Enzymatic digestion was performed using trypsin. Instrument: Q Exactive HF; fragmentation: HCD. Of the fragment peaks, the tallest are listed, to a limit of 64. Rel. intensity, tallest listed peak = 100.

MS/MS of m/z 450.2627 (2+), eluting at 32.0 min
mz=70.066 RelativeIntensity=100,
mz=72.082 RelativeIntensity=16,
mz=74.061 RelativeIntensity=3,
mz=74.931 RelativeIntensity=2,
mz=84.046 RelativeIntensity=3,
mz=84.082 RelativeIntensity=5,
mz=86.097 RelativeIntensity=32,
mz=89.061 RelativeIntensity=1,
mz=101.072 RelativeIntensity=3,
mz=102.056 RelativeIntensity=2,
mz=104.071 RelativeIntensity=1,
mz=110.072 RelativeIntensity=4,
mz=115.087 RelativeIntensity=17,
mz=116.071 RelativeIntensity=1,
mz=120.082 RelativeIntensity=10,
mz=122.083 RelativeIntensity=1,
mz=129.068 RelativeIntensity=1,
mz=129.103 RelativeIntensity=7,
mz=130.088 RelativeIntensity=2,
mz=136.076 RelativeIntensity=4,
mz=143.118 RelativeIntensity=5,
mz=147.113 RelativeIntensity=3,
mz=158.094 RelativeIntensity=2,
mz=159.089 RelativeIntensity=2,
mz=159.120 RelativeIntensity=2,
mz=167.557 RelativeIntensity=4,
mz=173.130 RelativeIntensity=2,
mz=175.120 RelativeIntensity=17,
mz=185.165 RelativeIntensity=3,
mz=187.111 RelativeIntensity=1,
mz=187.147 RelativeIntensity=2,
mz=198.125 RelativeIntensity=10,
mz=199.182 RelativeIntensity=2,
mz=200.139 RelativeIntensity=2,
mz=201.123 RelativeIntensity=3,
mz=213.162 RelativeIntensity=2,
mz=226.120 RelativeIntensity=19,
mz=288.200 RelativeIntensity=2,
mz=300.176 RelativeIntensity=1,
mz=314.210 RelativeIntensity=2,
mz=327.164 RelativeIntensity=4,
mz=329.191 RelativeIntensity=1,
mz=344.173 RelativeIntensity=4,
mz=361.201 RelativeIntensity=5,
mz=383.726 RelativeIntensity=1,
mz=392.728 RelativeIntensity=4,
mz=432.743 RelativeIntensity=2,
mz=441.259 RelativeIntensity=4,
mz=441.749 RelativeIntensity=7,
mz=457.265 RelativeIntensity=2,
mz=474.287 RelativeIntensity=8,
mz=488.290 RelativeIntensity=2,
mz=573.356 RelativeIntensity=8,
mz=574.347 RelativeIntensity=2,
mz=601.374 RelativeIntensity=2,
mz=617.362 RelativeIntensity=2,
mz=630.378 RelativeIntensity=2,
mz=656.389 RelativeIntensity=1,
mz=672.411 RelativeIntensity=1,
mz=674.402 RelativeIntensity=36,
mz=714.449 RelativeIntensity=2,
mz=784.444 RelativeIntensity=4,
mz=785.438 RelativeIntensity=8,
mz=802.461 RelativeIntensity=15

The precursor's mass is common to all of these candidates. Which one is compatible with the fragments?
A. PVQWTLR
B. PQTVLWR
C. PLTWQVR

Option B. Series b and y, matched ions: 3 for A, 8 for B and 2 for C.

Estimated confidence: 0.99
Peak annotations: 175.120 y1, 361.201 y2, 474.287 y3, 573.356 y4, 674.402 y5, 802.461 y6, 226.120 b2, 327.164 b3, 158.094 y1-NH3, 344.173 y2-NH3, 656.389 y5-H2O, 329.191 y5-NH3^2+, 784.444 y6-H2O, 785.438 y6-NH3, 392.728 y6-H2O^2+, 198.125 a2, 441.259 p-H2O^2+, 441.749 p-NH3^2+, 173.130 int TV-CO, 185.165 int VL-CO, 201.123 int TV, 213.162 int VL, 314.210 int TVL, 70.066 immonium P, 72.082 immonium V, 74.061 immonium T, 84.046 immonium Q-NH3, 86.097 immonium L/I, 101.072 immonium Q